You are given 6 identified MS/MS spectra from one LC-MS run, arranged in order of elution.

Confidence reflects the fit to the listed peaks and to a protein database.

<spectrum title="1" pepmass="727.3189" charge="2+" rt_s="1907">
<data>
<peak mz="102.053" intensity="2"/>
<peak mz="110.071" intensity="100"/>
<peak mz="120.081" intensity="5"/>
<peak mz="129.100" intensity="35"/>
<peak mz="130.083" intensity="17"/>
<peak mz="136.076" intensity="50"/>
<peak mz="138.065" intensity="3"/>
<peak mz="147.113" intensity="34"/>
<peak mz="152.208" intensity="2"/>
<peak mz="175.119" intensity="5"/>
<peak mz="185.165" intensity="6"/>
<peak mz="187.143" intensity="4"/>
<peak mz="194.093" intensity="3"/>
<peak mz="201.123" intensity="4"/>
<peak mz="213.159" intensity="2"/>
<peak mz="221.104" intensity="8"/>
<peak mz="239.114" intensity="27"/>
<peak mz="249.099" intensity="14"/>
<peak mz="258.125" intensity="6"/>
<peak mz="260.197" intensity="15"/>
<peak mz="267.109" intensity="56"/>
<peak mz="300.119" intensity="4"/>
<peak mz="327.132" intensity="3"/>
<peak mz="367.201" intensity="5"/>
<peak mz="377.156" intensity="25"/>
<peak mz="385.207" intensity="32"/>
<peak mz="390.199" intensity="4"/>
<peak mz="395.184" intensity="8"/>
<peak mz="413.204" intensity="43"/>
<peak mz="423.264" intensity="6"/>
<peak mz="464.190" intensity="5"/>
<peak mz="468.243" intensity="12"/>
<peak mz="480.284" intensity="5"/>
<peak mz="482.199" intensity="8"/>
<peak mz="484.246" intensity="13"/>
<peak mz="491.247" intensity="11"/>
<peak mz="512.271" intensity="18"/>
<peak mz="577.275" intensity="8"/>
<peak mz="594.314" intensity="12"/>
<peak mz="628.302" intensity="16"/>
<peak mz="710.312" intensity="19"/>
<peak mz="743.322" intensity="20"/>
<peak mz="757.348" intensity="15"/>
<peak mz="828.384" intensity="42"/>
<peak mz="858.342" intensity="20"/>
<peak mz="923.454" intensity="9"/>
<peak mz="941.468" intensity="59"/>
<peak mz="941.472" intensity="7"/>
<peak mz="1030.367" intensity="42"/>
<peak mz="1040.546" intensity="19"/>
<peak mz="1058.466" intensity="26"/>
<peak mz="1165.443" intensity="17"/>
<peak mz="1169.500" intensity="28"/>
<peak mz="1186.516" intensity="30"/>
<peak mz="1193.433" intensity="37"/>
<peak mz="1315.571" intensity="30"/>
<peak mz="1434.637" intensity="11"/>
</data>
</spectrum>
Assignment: HEQSIDC[+45.9877]GGGYIK picked at isotope +1 (0.99)
PTMs: methylthio (MMTS) blocking on C7
Explained intensity: 60%
Observed mass: 1452.623 Da (M+1 peak)
What each peak is:
imm(H): 110.07
imm(Y): 136.08
y1+: 147.11
SI internal: 201.12
a2+: 239.11
b2-H2O+: 249.10
y2+: 260.20
b2+: 267.11
b3-H2O+: 377.16
y3+: 423.26
b4-H2O+: 464.19
y4+: 480.28
b4+: 482.20
b5-H2O+: 577.28
y6+: 594.31
b6+: 710.31
y7+: 743.32
y8+: 858.34
b10+: 1030.37
y10+: 1058.47
a11+: 1165.44
y11-NH3+: 1169.50
y11+: 1186.52
b11+: 1193.43
y12+: 1315.57

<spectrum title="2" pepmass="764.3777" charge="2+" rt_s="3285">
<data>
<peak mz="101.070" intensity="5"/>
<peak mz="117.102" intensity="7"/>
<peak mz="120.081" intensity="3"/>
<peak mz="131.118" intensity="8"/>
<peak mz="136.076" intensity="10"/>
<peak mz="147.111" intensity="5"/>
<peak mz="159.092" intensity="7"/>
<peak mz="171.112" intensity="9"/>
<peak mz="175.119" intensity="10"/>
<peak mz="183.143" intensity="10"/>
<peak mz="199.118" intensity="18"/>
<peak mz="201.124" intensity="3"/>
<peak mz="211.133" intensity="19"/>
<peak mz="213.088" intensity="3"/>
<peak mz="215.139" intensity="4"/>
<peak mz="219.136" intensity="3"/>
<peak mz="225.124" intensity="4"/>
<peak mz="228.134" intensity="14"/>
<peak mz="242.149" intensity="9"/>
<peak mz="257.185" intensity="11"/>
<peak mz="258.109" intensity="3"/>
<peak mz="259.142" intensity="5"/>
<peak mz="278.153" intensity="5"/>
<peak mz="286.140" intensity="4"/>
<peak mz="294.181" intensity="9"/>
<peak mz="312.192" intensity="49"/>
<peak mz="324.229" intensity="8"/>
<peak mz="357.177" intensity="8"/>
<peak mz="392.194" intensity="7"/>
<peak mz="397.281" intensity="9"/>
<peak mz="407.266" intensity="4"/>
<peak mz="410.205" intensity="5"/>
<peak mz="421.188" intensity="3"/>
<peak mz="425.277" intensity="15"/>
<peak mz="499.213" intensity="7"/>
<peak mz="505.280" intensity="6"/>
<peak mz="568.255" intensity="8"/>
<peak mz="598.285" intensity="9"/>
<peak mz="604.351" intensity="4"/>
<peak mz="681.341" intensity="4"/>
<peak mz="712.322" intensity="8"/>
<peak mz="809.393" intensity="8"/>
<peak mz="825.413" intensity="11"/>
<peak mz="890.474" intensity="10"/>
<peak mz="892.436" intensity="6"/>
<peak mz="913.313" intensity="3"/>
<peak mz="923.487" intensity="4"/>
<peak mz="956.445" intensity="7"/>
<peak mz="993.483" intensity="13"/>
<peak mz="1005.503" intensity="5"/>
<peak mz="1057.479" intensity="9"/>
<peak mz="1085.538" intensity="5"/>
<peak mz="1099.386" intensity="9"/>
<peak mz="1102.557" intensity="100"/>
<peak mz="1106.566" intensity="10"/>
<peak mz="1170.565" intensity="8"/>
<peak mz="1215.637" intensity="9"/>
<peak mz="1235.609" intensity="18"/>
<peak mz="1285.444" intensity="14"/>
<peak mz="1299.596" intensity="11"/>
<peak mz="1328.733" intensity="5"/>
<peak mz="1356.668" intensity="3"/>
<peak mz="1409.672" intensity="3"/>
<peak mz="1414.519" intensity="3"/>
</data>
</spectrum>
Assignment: VQELTM[+15.9949]QLFMDR picked at isotope +1 (0.90)
PTMs: oxidation on M6
Explained intensity: 24%
From protein: Vitellogenin (EOD39_13742, A0A662YPA3)
Observed mass: 1526.741 Da (M+1 peak)
What each peak is:
imm(Q): 101.07
imm(F): 120.08
y1+: 175.12
b2+: 228.13
b3+: 357.18
y3+: 421.19
y4+: 568.26
y5+: 681.34
y6+: 809.39
y7-CH4SO+: 892.44
y7+: 956.45
y8-CH4SO+: 993.48
y8+: 1057.48
b9+: 1106.57
y9+: 1170.57
y10-CH4SO+: 1235.61
y10+: 1299.60
y11-H2O+: 1409.67

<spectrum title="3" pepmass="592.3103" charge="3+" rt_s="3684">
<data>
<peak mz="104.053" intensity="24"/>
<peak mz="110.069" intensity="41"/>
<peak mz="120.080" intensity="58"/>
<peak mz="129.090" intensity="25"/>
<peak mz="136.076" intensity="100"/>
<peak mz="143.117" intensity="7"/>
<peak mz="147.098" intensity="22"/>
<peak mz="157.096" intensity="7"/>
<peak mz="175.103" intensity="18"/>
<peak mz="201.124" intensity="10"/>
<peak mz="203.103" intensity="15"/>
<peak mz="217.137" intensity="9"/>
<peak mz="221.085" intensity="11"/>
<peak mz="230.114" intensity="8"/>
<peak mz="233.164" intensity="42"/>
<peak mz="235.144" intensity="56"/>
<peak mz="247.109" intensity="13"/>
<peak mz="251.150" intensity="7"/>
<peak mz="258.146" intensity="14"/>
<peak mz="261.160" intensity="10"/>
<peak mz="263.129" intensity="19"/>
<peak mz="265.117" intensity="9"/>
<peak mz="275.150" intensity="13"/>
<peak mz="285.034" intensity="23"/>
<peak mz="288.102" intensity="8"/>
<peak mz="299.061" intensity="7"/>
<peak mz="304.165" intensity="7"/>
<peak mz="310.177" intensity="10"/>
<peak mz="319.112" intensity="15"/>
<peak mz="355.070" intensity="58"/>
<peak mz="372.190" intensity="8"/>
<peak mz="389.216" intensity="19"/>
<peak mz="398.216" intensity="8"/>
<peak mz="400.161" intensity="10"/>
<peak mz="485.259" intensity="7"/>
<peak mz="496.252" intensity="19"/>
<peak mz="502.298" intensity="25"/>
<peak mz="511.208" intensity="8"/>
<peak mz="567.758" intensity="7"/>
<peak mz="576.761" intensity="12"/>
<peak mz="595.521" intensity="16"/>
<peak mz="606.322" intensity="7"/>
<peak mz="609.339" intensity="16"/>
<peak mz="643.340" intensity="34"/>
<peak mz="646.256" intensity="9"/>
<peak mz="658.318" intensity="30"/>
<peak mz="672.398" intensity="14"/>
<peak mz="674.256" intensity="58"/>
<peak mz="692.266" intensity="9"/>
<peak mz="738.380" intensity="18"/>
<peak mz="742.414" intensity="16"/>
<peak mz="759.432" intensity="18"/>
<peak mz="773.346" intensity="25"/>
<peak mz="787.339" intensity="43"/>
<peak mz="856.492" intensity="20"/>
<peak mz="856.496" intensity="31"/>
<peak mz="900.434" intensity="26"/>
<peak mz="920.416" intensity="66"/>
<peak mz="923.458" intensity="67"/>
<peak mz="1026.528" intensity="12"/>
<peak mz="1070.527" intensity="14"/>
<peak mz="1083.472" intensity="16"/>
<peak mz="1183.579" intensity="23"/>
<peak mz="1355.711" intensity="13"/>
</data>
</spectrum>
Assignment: EYDFHLLPSGIINQK picked at isotope +1 (0.90)
PTMs: none
Explained intensity: 36%
Observed mass: 1773.909 Da (M+1 peak)
What each peak is:
imm(H): 110.07
imm(F): 120.08
imm(Y): 136.08
y2-NH3+: 258.15
a2+: 265.12
y3-NH3+: 372.19
y3+: 389.22
FHL internal: 398.22
DFH internal: 400.16
y4+: 502.30
y6+: 672.40
b5-H2O+: 674.26
b5+: 692.27
y7-NH3+: 742.41
y7+: 759.43
b6-H2O+: 787.34
y8+: 856.49
b7-H2O+: 900.43

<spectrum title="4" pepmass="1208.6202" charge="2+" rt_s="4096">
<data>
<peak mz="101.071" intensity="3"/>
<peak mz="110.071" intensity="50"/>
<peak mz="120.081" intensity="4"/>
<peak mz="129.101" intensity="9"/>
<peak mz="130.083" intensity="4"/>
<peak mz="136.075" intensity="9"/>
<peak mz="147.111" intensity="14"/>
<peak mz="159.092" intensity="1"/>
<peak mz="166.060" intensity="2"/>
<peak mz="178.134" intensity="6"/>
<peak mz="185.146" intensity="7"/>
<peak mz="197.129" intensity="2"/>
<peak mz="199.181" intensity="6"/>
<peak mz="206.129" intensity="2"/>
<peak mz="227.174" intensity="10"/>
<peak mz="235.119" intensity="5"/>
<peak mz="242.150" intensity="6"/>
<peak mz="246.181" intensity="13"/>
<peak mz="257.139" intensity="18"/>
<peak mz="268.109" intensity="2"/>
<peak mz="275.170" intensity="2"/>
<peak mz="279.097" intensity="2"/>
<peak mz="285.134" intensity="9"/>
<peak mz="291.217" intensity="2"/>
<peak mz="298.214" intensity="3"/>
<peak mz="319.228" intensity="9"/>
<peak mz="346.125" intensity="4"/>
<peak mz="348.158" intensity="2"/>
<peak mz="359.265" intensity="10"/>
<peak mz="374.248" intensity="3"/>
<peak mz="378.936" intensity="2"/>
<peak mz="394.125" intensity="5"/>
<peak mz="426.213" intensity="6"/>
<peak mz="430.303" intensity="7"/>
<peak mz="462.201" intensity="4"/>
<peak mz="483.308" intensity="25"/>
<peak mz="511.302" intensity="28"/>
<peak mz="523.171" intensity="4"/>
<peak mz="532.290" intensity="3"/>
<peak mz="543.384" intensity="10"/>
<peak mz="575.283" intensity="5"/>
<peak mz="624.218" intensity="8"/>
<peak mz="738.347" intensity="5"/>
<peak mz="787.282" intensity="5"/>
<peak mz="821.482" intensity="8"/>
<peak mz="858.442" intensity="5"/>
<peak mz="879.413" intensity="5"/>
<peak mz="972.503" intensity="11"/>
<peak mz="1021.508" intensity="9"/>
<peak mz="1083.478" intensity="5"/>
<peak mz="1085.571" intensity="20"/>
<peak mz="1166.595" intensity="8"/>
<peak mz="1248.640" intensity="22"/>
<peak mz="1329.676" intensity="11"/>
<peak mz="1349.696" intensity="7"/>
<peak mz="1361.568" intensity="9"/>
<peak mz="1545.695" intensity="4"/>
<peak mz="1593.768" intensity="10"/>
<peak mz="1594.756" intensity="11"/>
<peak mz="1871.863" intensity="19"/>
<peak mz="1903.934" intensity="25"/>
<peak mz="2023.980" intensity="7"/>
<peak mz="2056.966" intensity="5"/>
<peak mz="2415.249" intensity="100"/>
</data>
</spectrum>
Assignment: IIFHPSYNLYTEDYDLALVK picked at isotope +2 (0.99)
PTMs: none
Explained intensity: 66%
From protein: Ovochymase-2 (EOD39_12061, A0A444UM21)
Observed mass: 2415.226 Da (M+2 peak)
What each peak is:
imm(H): 110.07
imm(F): 120.08
y1-H2O+: 129.10
imm(Y): 136.08
y1+: 147.11
a2+: 199.18
b2+: 227.17
HP internal: 235.12
y2+: 246.18
FH-CO internal: 257.14
DY internal: 279.10
FH internal: 285.13
LAL internal: 298.21
TED internal: 346.13
PSY internal: 348.16
y3+: 359.27
b3+: 374.25
DYD internal: 394.13
y4+: 430.30
PSYN internal: 462.20
a4+: 483.31
b4+: 511.30
EDYD internal: 523.17
y5+: 543.38
y10-NH3++: 575.28
PSYNLY internal: 738.35
y7+: 821.48
b7+: 858.44
b8+: 972.50
b9+: 1085.57
y10+: 1166.60
b10+: 1248.64
y11+: 1329.68
b11+: 1349.70
b13+: 1593.77
b15+: 1871.86
y16+: 1903.93
y17-NH3+: 2023.98

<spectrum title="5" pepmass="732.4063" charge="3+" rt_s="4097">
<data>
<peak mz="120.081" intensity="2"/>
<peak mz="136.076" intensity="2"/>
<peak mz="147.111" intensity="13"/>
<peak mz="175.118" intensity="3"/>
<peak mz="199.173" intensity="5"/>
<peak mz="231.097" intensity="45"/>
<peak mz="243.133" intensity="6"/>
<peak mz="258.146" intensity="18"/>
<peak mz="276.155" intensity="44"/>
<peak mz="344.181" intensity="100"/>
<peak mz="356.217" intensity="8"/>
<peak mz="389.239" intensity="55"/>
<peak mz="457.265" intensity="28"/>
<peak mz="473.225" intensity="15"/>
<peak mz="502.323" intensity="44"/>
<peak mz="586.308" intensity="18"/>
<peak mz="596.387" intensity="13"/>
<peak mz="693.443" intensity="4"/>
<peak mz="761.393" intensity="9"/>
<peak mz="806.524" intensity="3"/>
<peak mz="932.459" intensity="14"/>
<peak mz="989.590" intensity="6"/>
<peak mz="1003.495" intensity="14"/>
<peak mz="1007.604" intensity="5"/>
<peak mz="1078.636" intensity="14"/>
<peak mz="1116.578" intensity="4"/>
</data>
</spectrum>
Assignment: RVNILPLGSGAIAGNPFNIDR picked at isotope +1 (0.90)
PTMs: none
Explained intensity: 18%
From protein: Argininosuccinate lyase (ASL, A0AAD8FZF7)
Observed mass: 2194.197 Da (M+1 peak)
What each peak is:
b2-NH3++: 120.08
y1+: 175.12
b5+: 596.39
b6+: 693.44
y6+: 761.39
b7+: 806.52
y8+: 932.46
b10-H2O+: 989.59
y9+: 1003.50
b10+: 1007.60
b11+: 1078.64
y10+: 1116.58

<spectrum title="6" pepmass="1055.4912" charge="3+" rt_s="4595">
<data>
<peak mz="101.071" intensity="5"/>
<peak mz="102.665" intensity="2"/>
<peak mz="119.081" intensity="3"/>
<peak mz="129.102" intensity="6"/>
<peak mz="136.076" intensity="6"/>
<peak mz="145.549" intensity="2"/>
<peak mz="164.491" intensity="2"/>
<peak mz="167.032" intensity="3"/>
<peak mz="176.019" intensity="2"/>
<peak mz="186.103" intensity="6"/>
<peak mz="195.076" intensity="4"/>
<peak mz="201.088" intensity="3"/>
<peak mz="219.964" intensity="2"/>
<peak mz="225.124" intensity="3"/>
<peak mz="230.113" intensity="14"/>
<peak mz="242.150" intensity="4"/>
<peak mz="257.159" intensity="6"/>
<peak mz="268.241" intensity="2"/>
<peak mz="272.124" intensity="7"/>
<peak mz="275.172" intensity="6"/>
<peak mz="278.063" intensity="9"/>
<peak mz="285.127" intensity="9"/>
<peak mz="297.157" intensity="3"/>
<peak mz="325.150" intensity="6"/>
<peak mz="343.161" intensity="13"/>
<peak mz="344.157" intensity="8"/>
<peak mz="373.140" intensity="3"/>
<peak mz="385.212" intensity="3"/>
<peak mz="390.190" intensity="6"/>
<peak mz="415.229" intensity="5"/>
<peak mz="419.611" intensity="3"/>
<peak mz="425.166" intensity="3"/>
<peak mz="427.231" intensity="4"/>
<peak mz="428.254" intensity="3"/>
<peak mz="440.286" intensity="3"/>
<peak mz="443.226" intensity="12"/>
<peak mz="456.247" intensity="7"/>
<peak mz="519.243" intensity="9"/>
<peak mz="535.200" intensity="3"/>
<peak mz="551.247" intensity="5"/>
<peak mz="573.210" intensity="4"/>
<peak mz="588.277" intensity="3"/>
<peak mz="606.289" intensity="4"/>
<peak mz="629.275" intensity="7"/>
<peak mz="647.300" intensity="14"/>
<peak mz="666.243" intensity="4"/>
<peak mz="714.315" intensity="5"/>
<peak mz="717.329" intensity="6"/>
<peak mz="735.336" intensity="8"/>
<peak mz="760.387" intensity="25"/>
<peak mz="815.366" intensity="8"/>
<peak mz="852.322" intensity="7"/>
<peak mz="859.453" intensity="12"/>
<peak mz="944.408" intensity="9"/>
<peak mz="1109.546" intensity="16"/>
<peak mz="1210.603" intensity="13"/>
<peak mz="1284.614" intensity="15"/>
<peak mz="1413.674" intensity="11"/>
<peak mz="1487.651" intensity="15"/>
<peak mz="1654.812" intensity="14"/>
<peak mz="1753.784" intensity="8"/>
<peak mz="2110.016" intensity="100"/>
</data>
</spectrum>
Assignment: TQNVYELQEDGVQGIC[+45.9877]QTSYVIQEDQK picked at isotope +3 (0.98)
PTMs: methylthio (MMTS) blocking on C16
Explained intensity: 39%
From protein: Vitellogenin-like (AOXY_G13922, A0AAD8G1Q3)
Observed mass: 3163.452 Da (M+3 peak)
What each peak is:
imm(Q): 101.07
y1-H2O+: 129.10
imm(Y): 136.08
b2+: 230.11
y2-H2O+: 257.16
DGV internal: 272.12
y2+: 275.17
b3+: 344.16
a4+: 415.23
b4+: 443.23
y4+: 519.24
b5-H2O+: 588.28
b5+: 606.29
y5+: 647.30
b6-H2O+: 717.33
b6+: 735.34
y6+: 760.39
y7+: 859.45
y9+: 1109.55
y10+: 1210.60
y12+: 1487.65

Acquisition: Organism of origin: Acipenser baerii. Comparative proteomic study of eggs and ovarian fluid collected from the same five hormonally stimulated Siberian sturgeon females in the spawning season. The aim was to characterise the protein composition of both materials and identify differentially abundant proteins and their functions. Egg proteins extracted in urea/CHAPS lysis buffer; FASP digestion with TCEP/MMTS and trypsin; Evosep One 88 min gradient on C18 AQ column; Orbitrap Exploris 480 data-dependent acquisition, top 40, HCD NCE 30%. Cleavage enzyme: trypsin. Spectra from Orbitrap Exploris 480.